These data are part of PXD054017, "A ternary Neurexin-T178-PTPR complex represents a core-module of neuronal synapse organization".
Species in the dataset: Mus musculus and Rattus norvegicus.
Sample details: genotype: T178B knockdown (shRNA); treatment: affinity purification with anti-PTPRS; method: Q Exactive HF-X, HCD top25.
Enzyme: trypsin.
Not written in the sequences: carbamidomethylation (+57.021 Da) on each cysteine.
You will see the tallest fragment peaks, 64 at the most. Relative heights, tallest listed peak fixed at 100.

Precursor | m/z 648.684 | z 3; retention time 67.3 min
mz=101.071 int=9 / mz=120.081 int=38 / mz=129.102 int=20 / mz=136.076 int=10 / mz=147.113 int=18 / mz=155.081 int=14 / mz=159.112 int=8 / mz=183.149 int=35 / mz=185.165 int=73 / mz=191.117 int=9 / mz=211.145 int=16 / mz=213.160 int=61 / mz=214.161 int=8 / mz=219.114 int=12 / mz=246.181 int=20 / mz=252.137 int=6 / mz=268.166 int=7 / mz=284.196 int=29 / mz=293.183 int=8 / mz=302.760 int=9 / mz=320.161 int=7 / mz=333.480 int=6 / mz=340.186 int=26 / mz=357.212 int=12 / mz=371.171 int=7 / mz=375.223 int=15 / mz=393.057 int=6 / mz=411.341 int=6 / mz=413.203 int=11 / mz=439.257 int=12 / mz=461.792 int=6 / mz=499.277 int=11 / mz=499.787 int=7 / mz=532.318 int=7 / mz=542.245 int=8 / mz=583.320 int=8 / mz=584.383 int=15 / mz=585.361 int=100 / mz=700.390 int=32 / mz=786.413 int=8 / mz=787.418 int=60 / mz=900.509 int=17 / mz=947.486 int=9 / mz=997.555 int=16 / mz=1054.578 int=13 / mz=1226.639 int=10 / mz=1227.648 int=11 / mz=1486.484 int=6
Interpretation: VLAFTSVGDGPLSDPIQ(+0.98)VK
ID confidence: 99%
Also possible: nothing close
Molecular formula: C88H142N20O29
Backbone bonds with an ion: 13 of 18
Stretches of unproven order: V1-L2, F4-T5, S6-V7, G8-D9, P15-I16
Ions assigned:
120.081  immonium F
129.102  y1-H2O
147.113  y1
155.081  int GP
183.149  int PL-CO
185.165  a2
191.117  int AF-CO
211.145  int PL
213.160  b2
219.114  int AF
246.181  y2
268.166  int GPL
284.196  b3
293.183  y5^2
320.161  int AFT
340.186  int PIQ(+0.98)
357.212  y3-H2O
375.223  y3
413.203  int PLSD
439.257  int PIQ(+0.98)V
499.277  y9^2
532.318  b5
585.361  y5
700.390  y6
787.418  y7
900.509  y8
947.486  b10
997.555  y9
1054.578  y10
1226.639  y12
1227.648  y12 M+1